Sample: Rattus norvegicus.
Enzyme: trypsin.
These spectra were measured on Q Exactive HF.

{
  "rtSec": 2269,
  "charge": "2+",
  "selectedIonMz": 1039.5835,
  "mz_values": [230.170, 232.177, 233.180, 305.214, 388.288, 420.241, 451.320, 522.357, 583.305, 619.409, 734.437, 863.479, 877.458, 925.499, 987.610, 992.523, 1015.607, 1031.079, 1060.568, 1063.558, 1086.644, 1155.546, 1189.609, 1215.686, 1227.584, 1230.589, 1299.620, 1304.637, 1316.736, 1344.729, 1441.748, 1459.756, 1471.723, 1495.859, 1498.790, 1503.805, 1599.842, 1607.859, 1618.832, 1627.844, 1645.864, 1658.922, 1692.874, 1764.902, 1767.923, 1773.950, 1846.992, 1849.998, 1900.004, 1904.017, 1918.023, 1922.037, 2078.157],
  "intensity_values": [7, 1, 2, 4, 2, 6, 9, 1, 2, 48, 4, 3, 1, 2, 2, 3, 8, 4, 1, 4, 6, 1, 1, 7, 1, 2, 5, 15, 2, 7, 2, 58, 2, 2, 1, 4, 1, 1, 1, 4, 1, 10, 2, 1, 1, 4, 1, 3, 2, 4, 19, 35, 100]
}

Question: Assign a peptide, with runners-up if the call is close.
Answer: [+304.2071]-DYK[+304.2071]AEEDPAK[+304.2071] (prob. 99%)

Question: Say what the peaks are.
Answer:
* 305.214 = whole tag
* 420.241 = b(1)
* 451.320 = y(1)
* 522.357 = y(2)
* 583.305 = b(2)
* 619.409 = y(3)
* 734.437 = y(4)
* 863.479 = y(5)
* 987.610 = a(3)
* 992.523 = y(6)
* 1015.607 = b(3)
* 1063.558 = y(7)
* 1086.644 = b(4)
* 1215.686 = b(5)
* 1316.736 = a(6)
* 1344.729 = b(6)
* 1441.748 = b(7)-H2O
* 1459.756 = b(7)
* 1495.859 = y(8)
* 1599.842 = a(9)
* 1627.844 = b(9)
* 1658.922 = y(9)
* 2078.157 = p

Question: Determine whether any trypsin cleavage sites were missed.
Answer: The enzyme failed to cut after K3, giving a count of 1.

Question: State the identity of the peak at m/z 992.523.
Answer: Assignment for m/z 992.523: y(6), i.e. the last 6 residues (EEDPAK), charge 1+.

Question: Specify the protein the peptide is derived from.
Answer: Phosphatidylinositol transfer protein alpha isoform (Pitpna, P16446), residues 154 to 163.

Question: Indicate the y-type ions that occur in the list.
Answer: y1, y2, y3, y4, y5, y6, y7, y8 and y9.